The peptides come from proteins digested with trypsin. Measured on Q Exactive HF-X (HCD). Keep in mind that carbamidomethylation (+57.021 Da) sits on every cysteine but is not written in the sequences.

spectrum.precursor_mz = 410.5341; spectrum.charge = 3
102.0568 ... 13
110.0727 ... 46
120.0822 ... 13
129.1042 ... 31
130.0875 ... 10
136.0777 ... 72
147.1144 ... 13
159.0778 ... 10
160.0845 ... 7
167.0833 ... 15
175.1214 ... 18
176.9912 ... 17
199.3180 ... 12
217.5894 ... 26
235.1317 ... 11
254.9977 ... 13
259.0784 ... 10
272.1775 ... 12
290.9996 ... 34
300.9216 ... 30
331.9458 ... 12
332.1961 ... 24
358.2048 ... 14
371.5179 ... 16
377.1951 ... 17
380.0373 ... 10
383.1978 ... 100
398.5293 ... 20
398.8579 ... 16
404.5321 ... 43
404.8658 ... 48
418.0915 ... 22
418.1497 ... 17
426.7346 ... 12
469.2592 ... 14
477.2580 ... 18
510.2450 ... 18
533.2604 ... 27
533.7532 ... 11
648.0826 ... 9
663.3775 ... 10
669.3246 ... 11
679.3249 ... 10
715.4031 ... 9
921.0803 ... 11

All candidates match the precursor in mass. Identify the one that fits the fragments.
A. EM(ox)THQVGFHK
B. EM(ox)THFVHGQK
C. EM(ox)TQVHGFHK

B, sequence EM(ox)THFVHGQK. The counts of b and y ions that match are 4 for A, 7 for B and 3 for C.

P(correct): 0.99
Peak identities: precursor-NH3^3 404.87 | H immonium 110.07 | precursor-H2O^3 404.53 | y1-H2O 129.10 | y3 332.20 | y8^2 477.26 | y4 469.26 | y6^2 358.20 | y1 147.11 | F immonium 120.08 | a1 102.06 | y7^2 426.73 | y4^2 235.13 | b2-H2O 259.08 | y1-NH3 130.09 | y6 715.40